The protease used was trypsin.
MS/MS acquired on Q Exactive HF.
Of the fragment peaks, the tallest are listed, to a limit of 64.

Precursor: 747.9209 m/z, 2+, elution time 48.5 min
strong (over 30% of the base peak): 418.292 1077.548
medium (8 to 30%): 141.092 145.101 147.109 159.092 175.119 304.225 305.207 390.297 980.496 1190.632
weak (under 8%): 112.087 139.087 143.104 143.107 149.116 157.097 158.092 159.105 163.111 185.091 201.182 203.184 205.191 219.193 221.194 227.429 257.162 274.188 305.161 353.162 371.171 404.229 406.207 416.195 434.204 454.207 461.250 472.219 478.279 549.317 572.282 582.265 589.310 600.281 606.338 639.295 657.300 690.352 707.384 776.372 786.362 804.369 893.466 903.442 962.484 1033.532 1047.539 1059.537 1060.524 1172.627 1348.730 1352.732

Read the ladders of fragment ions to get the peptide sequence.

Precursor neutral mass is 1493.827 Da (m/z 747.9209, charge state 2+).

From the C-terminus, the y series, with water plus one proton (19.018) as its origin:
y1 175.119: +156.101 = R
y2 274.188: +99.069 = V
y4 478.279: +204.091 = maybe F + G; order not shown
y5 549.317: +71.038 = A
y6 606.338: +57.021 = G
y7 707.384: +101.046 = T
y8 893.466: +186.082 = W
y9 980.496: +87.030 = S
y10 1077.548: +97.052 = P
Step from the last y ion to MH+: 417.29 = L/I with the terminal +304.21

What the steps support is [+304.2054]-LPSWTGA[gap 204.091]VR; they leave the rest open. Any L could be I.

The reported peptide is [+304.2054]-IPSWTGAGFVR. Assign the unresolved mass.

Gap 204.091 -> GF (204.090)
The whole peptide comes to 1493.830 Da, against 1493.827 measured.

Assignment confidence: 99%
Labelled peaks:
* 112.087 = imm R-NH3
* 157.097 = internal PS-CO
* 158.092 = y1-NH3+
* 159.092 = imm W
* 175.119 = y1+
* 185.091 = internal PS
* 257.162 = y2-NH3+
* 274.188 = y2+
* 353.162 = internal PSW-H2O
* 371.171 = internal PSW
* 404.229 = y3-NH3+
* 416.195 = internal WTGA
* 418.292 = b1+
* 461.250 = y4-NH3+
* 472.219 = internal PSWT
* 478.279 = y4+
* 549.317 = y5+
* 589.310 = y6-NH3+
* 600.281 = internal PSWTGA
* 606.338 = y6+
* 690.352 = y7-NH3+
* 707.384 = y7+
* 893.466 = y8+
* 962.484 = y9-H2O+
* 980.496 = y9+
* 1059.537 = y10-H2O+
* 1060.524 = y10-NH3+
* 1077.548 = y10+